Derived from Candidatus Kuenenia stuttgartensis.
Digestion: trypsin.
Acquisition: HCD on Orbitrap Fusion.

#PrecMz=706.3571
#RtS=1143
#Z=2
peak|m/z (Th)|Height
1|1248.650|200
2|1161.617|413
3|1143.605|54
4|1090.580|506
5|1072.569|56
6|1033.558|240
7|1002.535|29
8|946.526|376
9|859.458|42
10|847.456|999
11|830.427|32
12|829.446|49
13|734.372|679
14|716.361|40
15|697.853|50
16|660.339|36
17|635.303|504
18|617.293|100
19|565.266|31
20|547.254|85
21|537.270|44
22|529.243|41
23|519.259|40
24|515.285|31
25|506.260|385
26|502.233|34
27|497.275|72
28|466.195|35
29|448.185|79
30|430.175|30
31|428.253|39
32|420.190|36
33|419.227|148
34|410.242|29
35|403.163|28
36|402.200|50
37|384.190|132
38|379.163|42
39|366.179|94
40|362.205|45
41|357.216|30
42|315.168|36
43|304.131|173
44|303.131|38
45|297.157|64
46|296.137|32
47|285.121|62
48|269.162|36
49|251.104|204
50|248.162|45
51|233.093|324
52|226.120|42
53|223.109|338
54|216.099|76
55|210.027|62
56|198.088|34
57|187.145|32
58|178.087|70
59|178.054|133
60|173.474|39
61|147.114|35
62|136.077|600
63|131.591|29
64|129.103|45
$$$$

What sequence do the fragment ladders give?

With a charge of 2+, the precursor at m/z 706.3571 amounts to 1410.700 Da as a neutral molecule.

We read the y series from the C-terminus, starting from water plus a proton (19.018):
y1 147.114: +128.096 = K
y2 248.162: +101.048 = T
y3 362.205: +114.043 = N
y4 419.227: +57.022 = G
y5 506.260: +87.033 = S
y6 635.303: +129.043 = E
y7 734.372: +99.069 = V
y8 847.456: +113.084 = L/I
y9 946.526: +99.070 = V
y10 1033.558: +87.032 = S
y11 1090.580: +57.022 = G
y12 1161.617: +71.037 = A
y13 1248.650: +87.033 = S
Final y -> MH+: 163.06 = Y

Take a proton (1.007) as the start and read the b series from the N-terminus:
b2 251.104: +250.097 = possibly S + Y
b 379.163: +128.059 = possibly Q, or A + G
b 466.195: +87.032 = S
b 565.266: +99.071 = V

The matching peptide is YSAGSVLVESGNTK; 1410.699 Da is its calculated mass. The mass differences alone cannot distinguish L from I.

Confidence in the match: very high, 99%
Labelled peaks: 147.114 y1, 248.162 y2, 362.205 y3, 419.227 y4, 506.260 y5, 635.303 y6, 734.372 y7, 847.456 y8, 946.526 y9, 1033.558 y10, 1090.580 y11, 1161.617 y12, 1248.650 y13, 251.104 b2, 379.163 b4, 466.195 b5, 565.266 b6, 129.103 y1-H2O, 402.200 y4-NH3, 617.293 y6-H2O, 716.361 y7-H2O, 829.446 y8-H2O, 830.427 y8-NH3, 1072.569 y11-H2O, 1143.605 y12-H2O, 233.093 b2-H2O, 304.131 b3-H2O, 448.185 b5-H2O, 547.254 b6-H2O, 660.339 b7-H2O, 223.109 a2, 537.270 a6, 697.853 precursor-NH3^2, 198.088 int. NT-H2O, 216.099 int. NT, 303.131 int. SAGS, 315.168 int. AGSV, 357.216 int. GSVL, 136.077 imm(Y)